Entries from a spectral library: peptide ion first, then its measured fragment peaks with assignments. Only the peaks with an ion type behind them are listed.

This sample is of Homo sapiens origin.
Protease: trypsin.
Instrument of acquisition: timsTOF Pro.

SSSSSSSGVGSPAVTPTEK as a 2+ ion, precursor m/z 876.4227
peak 1278.582 15 b(15);
peak 1260.562 15 b(15)-H2O;
peak 1229.628 13 y(13);
peak 1177.541 12 b(14);
peak 1142.596 15 y(12);
peak 1085.578 9 y(11);
peak 986.516 66 y(10);
peak 969.491 100 y(10)-NH3;
peak 929.503 22 y(9);
peak 910.377 10 b(11);
peak 892.362 8 b(11)-H2O;
peak 842.459 47 y(8);
peak 766.321 19 b(9);
peak 748.314 14 b(9)-H2O;
peak 674.372 14 y(6);
peak 649.243 8 b(8)-H2O;
peak 610.234 6 b(7);
peak 575.306 52 y(5);
peak 474.258 49 y(4);
peak 418.160 8 b(5)-H2O;
peak 331.127 8 b(4)-H2O
Certainty: 0.99

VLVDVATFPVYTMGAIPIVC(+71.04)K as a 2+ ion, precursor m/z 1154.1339
peak 1609.854 14 y(14);
peak 1462.773 100 y(13);
peak 1145.628 28 p-NH3 2+;
peak 1103.596 9 y(10);
peak 871.506 7 y(8);
peak 845.477 87 b(8);
peak 827.465 61 b(8)-H2O;
peak 743.439 12 y(6);
peak 698.410 16 b(7);
peak 630.363 56 y(5);
peak 597.364 36 b(6);
peak 526.326 39 b(5);
peak 427.262 10 b(4);
peak 420.228 17 y(3);
peak 321.160 10 y(2)
Certainty: 0.99

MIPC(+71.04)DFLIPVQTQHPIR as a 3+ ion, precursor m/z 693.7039
peak 1834.970 54 y(15);
peak 1737.902 9 y(14);
peak 1563.865 8 y(13);
peak 1448.840 4 y(12);
peak 1188.678 4 y(10);
peak 1075.602 100 y(9);
peak 978.547 9 y(8);
peak 879.477 3 y(7);
peak 760.371 47 internal PC(+71.04)DFLI;
peak 751.418 24 y(6);
peak 650.373 11 y(5);
peak 647.288 58 internal PC(+71.04)DFL;
peak 595.351 6 y(10) 2+ M+1;
peak 594.846 5 y(10) 2+;
peak 550.232 5 internal C(+71.04)DFL;
peak 534.202 30 internal PC(+71.04)DF;
peak 529.300 4 y(9)-H2O 2+;
peak 522.315 15 y(4);
peak 437.149 3 internal C(+71.04)DF;
peak 387.134 16 internal PC(+71.04)D;
peak 385.259 10 y(3);
peak 376.189 6 internal DFL;
peak 272.108 3 internal PC(+71.04);
peak 263.101 3 internal DF;
peak 244.113 2 internal PC(+71.04)-CO
Certainty: 0.99

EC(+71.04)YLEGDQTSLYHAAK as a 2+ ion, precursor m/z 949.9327
peak 1898.858 100 p;
peak 1595.781 2 y(14);
peak 1432.708 6 y(13);
peak 1320.620 10 y(12) M+1;
peak 1319.618 7 y(12);
peak 1292.545 2 b(11)-H2O;
peak 1190.581 23 y(11);
peak 1173.557 3 y(11)-NH3;
peak 1133.557 2 y(10);
peak 1018.532 4 y(9);
peak 940.920 6 p-H2O 2+;
peak 890.475 4 y(8);
peak 885.416 6 y(15) 2+;
peak 798.383 4 y(14) 2+;
peak 789.431 7 y(7);
peak 708.350 2 y(13)-NH3 2+;
peak 702.387 2 y(6);
peak 691.266 2 b(5)-H2O;
peak 660.313 4 y(12) 2+;
peak 589.318 2 y(5);
peak 580.241 5 b(4);
peak 467.162 9 b(3);
peak 449.145 3 b(3)-H2O;
peak 426.247 4 y(4);
peak 304.094 9 b(2);
peak 286.087 4 b(2)-H2O
Certainty: 0.99